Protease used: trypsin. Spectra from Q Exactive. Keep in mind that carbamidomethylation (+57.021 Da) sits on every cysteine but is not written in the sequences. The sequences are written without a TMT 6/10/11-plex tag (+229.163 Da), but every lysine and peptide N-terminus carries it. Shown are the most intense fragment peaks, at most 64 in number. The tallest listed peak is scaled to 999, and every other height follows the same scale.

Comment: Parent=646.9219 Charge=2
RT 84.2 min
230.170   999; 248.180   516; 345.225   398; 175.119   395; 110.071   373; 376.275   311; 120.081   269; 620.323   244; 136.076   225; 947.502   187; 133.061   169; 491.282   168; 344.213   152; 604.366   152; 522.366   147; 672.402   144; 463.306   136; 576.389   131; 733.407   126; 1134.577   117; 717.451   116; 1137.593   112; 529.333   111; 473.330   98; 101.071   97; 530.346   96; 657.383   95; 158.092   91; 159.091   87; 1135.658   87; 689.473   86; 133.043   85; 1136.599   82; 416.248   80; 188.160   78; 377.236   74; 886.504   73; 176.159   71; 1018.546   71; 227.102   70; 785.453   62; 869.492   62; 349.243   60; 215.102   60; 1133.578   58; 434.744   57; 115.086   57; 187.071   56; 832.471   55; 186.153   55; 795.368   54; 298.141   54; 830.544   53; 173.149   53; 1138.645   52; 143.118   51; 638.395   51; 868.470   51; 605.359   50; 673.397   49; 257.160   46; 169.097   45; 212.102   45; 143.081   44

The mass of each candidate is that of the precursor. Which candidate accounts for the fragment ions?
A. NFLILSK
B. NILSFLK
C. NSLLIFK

Answer: A
Matching the b and y ions to the spectrum gives 9 for A, 2 for B and 2 for C.

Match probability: 99%
Fragment assignments: [(376.275, "y1 +K"), (463.306, "y2 +S"), (576.389, "y3 +L"), (689.473, "y4 +I"), (344.213, "b1 +N"), (491.282, "b2 +F"), (604.366, "b3 +L"), (717.451, "b4 +I"), (830.544, "b5 +L"), (120.081, "imm. F"), (230.170, "cleaved tag")]